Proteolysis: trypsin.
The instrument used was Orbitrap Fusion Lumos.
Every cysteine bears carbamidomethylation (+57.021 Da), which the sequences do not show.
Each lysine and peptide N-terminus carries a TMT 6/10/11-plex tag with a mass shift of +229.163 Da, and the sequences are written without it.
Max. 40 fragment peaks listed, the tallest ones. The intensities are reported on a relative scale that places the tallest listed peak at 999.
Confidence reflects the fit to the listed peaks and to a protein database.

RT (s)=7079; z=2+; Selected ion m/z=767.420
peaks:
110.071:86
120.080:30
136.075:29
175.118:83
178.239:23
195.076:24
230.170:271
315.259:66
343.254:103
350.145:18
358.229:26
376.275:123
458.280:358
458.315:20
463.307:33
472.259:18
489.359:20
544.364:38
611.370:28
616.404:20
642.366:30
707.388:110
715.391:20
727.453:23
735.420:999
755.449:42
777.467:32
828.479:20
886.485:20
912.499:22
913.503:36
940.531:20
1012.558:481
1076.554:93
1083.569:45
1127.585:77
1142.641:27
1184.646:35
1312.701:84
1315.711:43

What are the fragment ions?
175.12 (y1 +R), 1076.55 (y10), 343.25 (b1 +I), 458.28 (b2 +D), 642.37 (b4 +PS), 755.45 (b5 +I), 886.49 (b6 +M), 715.39 (y7-CH4SO), 828.48 (y8-CH4SO), 1012.56 (y10-CH4SO), 1127.59 (y11-CH4SO), 1083.57 (b9-CH4SO), 315.26 (a1), 727.45 (a5), 735.42 (parent-CH4SO++), 230.17 (tag ion)

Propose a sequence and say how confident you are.
IDPSIMGGM(+15.99)IVR (95%)

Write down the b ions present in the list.
b1, b2, b4, b5 and b6.

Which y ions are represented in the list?
y1 and y10.

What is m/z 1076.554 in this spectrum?
Identity of m/z 1076.554: y10 - the last 10 residues (PSIMGGMIVR), charge 1+.